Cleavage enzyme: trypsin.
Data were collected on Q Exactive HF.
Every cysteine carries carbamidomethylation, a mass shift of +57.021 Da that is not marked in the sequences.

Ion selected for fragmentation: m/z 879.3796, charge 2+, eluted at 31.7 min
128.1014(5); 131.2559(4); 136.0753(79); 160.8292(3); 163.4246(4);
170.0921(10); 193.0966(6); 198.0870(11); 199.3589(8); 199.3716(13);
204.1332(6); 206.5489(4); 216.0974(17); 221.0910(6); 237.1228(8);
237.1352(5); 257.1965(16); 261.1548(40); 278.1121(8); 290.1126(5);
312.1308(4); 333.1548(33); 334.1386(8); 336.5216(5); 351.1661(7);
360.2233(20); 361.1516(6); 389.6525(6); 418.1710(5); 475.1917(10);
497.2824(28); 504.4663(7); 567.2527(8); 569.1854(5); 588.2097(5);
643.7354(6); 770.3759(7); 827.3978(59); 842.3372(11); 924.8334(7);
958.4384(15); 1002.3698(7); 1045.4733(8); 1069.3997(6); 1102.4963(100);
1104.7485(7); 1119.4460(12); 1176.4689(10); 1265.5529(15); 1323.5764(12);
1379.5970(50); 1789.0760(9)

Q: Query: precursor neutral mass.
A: Using (m/z − 1.00728) × 2, the mass is 1756.745 Da.

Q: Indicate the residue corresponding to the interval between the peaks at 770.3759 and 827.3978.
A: The gap is 57.0219, which matches glycine (G), residue mass 57.0215.

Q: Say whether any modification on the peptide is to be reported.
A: No, nothing to report.

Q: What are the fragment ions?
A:
- y2, 204.13
- y3, 261.15
- y4, 360.22
- y5, 497.28
- y8, 770.38
- y9, 827.40
- y10, 958.44
- y11, 1045.47
- y12, 1102.50
- y13, 1265.55
- y15, 1379.60
- b3, 216.10
- b3-H2O, 198.09
- b4-H2O, 361.15
- b5-H2O, 418.17
- b6-H2O, 475.19
- int YG-CO, 193.10
- int YG, 221.09
- int HV, 237.14
- int YGG, 278.11
- imm. Y, 136.08

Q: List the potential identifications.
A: GGTYGGYGSMGSGEHVGGK (0.99)